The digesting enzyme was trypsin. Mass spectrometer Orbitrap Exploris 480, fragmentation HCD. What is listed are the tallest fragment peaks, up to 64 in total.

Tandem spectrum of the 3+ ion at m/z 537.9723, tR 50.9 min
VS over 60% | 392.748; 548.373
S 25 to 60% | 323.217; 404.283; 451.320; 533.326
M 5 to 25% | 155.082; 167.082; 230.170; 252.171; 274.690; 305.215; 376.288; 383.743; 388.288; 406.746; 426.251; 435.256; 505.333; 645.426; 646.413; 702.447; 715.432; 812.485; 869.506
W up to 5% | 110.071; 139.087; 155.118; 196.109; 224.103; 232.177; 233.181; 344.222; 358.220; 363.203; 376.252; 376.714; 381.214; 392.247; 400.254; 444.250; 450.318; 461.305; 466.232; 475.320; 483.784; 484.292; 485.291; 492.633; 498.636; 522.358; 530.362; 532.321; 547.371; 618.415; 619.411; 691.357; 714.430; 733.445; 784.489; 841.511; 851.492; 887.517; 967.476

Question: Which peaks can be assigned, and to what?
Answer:
155.082	internal PG
274.690	y2^2+
305.215	tag ion
323.217	y3^2+
376.288	a1
400.254	y5^2+
404.283	b1
451.320	y1
505.333	a2
530.362	y2-H2O
533.326	b2
548.373	y2
618.415	a3
645.426	y3
646.413	b3
702.447	y4
715.432	b4-H3PO4
812.485	b5-H3PO4
869.506	b6-H3PO4
967.476	b6

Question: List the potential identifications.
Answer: (+304.21)-VELS(+79.97)PGPPK(+304.21) [near certain]

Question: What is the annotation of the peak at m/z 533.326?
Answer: Peak at m/z 533.326, assigned b2: the first 2 residues (VE), charge 1+.